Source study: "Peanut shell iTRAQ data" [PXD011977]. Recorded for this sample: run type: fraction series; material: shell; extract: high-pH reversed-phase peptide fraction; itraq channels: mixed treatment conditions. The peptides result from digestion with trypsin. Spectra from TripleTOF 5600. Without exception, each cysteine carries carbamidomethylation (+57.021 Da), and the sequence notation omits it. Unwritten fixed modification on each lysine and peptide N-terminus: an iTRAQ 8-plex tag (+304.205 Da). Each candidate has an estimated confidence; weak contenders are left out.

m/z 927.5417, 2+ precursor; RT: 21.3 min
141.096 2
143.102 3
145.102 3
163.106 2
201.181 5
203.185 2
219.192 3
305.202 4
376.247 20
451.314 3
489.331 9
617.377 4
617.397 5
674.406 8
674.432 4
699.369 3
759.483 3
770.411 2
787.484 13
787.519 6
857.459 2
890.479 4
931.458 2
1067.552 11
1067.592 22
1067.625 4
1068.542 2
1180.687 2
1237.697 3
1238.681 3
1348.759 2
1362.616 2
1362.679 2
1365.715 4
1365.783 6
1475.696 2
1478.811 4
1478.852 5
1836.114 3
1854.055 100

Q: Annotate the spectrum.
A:
699.369  y7+
770.411  y8+ +A
857.459  y9+ +S
1067.592  y11+ +PL
1180.687  y12+ +I
1237.697  y13+ +G
1478.852  y15+ +IQ
376.247  b1+ +A
489.331  b2+ +I
617.397  b3+ +Q
674.406  b4+ +G
787.484  b5+ +I
1067.625  b8-NH3+

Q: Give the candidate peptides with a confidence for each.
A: AIQGIPLSAPASATPR
Reliability: 0.99